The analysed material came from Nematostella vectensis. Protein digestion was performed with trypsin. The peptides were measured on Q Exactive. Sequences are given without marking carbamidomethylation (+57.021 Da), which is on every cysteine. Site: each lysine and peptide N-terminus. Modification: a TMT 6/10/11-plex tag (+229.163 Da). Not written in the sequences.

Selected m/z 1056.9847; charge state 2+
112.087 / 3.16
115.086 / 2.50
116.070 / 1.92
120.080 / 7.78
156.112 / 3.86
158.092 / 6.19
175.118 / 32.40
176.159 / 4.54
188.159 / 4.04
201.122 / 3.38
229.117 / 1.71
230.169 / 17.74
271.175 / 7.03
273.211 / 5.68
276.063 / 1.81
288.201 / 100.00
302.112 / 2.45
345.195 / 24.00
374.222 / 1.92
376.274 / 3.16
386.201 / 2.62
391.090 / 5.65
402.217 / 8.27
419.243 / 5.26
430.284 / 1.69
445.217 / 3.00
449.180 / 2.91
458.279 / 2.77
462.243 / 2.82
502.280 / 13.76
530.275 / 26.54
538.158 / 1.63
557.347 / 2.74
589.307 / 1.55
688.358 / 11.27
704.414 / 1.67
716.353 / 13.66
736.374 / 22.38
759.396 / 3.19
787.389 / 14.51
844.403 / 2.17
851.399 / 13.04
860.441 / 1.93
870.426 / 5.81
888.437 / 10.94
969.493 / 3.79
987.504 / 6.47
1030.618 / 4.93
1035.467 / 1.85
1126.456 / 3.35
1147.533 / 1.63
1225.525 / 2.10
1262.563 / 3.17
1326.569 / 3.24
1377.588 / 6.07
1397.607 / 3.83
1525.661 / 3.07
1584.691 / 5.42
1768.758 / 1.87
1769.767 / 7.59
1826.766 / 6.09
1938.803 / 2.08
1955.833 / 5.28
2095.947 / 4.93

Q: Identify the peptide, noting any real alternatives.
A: DGQWATVCDDFWDLR - 0.99

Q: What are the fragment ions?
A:
  175.12 y1
  288.20 y2
  589.31 y4
  736.37 y5
  851.40 y6
  1126.46 y8
  1225.53 y9
  1326.57 y10
  1397.61 y11
  1768.76 y14
  345.20 b1
  402.22 b2
  530.28 b3
  716.35 b4
  787.39 b5
  888.44 b6
  987.50 b7
  1147.53 b8
  1262.56 b9
  1377.59 b10
  158.09 y1-NH3
  271.18 y2-NH3
  386.20 y3-NH3
  870.43 b6-H2O
  969.49 b7-H2O
  374.22 a2
  502.28 a3
  688.36 a4
  759.40 a5
  860.44 a6
  201.12 internal-TV
  229.12 internal-DL
  276.06 internal-CD
  302.11 internal-WD
  391.09 internal-CDD
  449.18 internal-DFW
  538.16 internal-CDDF
  112.09 imm(R-NH3)
  120.08 imm(F)
  230.17 tag ion

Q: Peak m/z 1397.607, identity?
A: m/z: 1397.607 | Ion: y11 | Description: the last 11 residues (ATVCDDFWDLR), charge 1+